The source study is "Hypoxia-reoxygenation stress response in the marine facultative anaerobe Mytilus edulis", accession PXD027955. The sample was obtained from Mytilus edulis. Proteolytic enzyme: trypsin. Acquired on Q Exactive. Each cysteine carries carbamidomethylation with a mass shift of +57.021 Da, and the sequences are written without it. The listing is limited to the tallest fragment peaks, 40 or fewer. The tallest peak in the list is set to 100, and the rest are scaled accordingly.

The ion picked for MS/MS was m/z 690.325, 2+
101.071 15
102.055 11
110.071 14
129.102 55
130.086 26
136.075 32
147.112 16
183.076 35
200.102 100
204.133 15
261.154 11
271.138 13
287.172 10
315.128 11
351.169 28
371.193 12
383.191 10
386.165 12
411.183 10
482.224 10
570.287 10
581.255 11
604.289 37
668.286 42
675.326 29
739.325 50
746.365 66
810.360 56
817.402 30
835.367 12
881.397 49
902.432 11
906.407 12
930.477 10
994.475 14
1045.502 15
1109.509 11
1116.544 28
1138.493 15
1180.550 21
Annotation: y1 +K at 147.112, y2 +G at 204.133, y3 +M(ox) at 351.169, y5 +TE at 581.255, y6 +S at 668.286, y7 +A at 739.325, y8 +A at 810.360, y9 +A at 881.397, y10 +L at 994.475, y11 +D at 1109.509, y12 +A at 1180.550, b2 +AQ at 200.102, b3 +A at 271.138, b4 +D at 386.165, b6 +LA at 570.287, y1-H2O at 129.102, y1-NH3 at 130.086, y3-CH4SO at 287.172, y6-CH4SO at 604.289, y7-CH4SO at 675.326, y8-CH4SO at 746.365, y9-CH4SO at 817.402, y12-CH4SO at 1116.544, b2-NH3 at 183.076, b5-NH3 at 482.224, int QAD at 315.128, int ADLA at 371.193, immonium Q at 101.071, immonium E at 102.055
Possible identities: {"AQADLAAASTEM(ox)GK": "99%"}
Modified residues: oxidation on M12; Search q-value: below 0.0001; Protein: F-ATPase delta subunit (MEDL_4735, A0A8S3Q2E4); Order not fixed by the main ion series: A1-Q2, T10-E11